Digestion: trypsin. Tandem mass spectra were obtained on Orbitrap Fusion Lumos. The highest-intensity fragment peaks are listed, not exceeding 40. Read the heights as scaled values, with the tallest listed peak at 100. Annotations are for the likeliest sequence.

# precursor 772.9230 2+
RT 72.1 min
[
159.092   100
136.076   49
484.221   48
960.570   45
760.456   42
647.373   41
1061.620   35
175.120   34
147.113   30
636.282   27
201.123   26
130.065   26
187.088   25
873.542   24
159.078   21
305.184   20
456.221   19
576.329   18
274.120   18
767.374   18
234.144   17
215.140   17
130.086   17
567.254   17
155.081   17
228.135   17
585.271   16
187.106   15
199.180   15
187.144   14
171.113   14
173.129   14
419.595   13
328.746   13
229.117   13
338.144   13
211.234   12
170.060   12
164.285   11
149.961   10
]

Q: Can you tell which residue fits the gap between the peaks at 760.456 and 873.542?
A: The distance between the peaks is 113.086, which fits the residue mass of leucine or isoleucine (L/I), 113.084.

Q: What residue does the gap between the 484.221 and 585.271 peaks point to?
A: Peak-to-peak difference 101.050; matches threonine (T), residue mass 101.048.

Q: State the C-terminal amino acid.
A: K, that is, lysine.

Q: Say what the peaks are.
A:
147.113	y1 +K
234.144	y2 +S
305.184	y3 +A
576.329	y6 +ASI
647.373	y7 +A
760.456	y8 +I
873.542	y9 +L
960.570	y10 +S
1061.620	y11 +T
484.221	b4
585.271	b5 +T
130.086	y1-17
567.254	b5-18
767.374	b7-18
159.078	int AS
173.129	int SL-28
187.106	int SV
201.123	int SL
159.092	immonium W

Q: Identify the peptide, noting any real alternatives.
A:
#1 [-17.0265]-QSVWTSLIAASIASK, probability 0.99